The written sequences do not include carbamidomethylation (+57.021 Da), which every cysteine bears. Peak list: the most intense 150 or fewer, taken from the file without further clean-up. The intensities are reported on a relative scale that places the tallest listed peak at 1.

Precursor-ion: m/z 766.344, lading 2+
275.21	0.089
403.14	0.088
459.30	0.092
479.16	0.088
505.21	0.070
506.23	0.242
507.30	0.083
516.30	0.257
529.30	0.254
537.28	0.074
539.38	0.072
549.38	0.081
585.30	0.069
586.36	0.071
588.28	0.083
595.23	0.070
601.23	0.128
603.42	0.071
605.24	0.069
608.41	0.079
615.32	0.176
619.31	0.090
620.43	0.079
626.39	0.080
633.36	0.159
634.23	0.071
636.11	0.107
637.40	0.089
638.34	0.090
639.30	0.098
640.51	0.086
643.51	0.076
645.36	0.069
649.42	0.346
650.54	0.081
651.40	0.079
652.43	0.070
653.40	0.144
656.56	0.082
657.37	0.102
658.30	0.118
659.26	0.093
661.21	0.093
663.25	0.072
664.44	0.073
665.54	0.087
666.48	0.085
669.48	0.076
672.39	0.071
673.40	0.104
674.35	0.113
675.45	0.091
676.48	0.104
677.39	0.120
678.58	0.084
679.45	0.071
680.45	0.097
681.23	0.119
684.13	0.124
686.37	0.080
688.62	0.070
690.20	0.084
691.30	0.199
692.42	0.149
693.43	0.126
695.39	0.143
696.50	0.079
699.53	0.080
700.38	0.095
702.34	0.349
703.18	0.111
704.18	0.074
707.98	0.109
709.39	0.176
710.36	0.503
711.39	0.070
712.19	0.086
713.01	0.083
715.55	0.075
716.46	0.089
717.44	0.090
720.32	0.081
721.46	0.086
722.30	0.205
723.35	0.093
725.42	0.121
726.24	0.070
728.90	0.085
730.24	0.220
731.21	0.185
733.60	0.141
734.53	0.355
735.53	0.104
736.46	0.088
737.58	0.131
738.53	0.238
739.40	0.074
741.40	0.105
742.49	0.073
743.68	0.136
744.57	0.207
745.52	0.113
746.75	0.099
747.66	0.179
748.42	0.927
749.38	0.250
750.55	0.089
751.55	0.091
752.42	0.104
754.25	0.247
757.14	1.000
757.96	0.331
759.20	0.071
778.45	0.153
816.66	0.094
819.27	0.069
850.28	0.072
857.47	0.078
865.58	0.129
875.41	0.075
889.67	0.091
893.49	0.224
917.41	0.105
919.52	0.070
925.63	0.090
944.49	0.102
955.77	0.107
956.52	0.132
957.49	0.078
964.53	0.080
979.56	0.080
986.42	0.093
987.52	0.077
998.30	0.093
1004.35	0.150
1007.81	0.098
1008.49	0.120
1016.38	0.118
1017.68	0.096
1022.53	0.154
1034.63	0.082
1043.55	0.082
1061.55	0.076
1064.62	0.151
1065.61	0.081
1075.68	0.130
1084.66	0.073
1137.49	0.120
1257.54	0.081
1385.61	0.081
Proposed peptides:
1. FSCDEDYVLQGAK (confidence 99%)
Modified residues: only the fixed ones
Matched intensity: 17%
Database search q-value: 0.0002
Precursor neutral mass: 1530.673 Da
Termini: one end was not made by the enzyme
Fragment assignments: 275.21 y3 | 403.14 y4 | 516.30 y5 | 615.32 y6 | 639.30 b5 | 649.42 y11++ | 754.25 b6 | 757.14 precursor-H2O++ | 778.45 y7 | 875.41 y8-H2O | 893.49 y8 | 1016.38 b8 | 1022.53 y9 | 1137.49 y10 | 1257.54 b10 | 1385.61 b12

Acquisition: The sample: run type: standard; material: synthetic tryptic peptide pool. Instrument: Orbitrap Fusion ETD (fragmentation by CID). MS2 resolution: low (0.5 m/z tolerance). No biological sample was used; the peptides were synthesised.